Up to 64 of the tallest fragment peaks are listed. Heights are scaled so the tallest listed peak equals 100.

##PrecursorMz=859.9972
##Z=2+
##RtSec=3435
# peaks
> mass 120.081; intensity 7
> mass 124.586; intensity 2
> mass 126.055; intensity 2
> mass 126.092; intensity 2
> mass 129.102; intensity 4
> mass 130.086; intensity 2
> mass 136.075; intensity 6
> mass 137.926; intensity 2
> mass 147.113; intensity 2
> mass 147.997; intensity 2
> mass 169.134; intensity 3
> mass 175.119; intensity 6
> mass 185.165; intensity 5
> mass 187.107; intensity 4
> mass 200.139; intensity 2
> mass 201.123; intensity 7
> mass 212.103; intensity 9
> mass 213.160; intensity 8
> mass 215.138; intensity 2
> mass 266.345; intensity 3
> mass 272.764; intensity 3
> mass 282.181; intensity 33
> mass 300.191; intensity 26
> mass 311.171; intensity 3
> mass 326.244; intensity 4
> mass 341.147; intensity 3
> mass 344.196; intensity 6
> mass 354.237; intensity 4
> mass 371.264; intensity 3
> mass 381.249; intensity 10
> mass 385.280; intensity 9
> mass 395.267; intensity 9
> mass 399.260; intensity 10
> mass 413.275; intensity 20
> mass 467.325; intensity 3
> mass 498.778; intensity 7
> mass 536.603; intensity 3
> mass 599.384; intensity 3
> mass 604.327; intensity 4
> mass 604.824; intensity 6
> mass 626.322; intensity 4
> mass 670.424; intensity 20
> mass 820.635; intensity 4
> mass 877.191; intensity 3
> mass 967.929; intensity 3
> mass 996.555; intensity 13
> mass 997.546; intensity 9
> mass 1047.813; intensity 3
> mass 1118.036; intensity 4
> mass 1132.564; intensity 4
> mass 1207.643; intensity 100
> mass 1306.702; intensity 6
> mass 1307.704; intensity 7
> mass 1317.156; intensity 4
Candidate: LSVLVPNPNDAPTIIR (high)
Mods: none
Calculated monoisotopic mass: 1717.9727 Da
Mass error: +4.2 ppm
Bonds covered: 8 of 15
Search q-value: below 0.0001
Protein: Pyrroline-5-carboxylate reductase (LOC103505866, A0A1S3CV63)
Protein's organism: Diaphorina citri
Measured neutral mass: 1717.980 Da
Order not shown by the fragments: L1-S2, P6-N7, P8-D10, P12-I15
Fragment ions: y1 175.119, y5 599.384, y6 670.424, y9 996.555, y9^2 498.778, y11 1207.643, y11^2 604.327, y12 1306.702, b2 201.123, b3 300.191, b4 413.275, b3-H2O 282.181, b4-H2O 395.267, a4 385.280, internal VL-CO 185.165, internal SV 187.107, internal PN 212.103, internal VL 213.160, internal TI 215.138, internal VPN 311.171, internal SVLV 399.260, y11^2 iso1 604.824, y12 iso1 1307.704

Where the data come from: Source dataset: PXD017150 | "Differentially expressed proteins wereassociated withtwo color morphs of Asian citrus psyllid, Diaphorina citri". Organism of origin: Diaphorina citri. Digestion: trypsin. The instrument in this experiment was Q Exactive.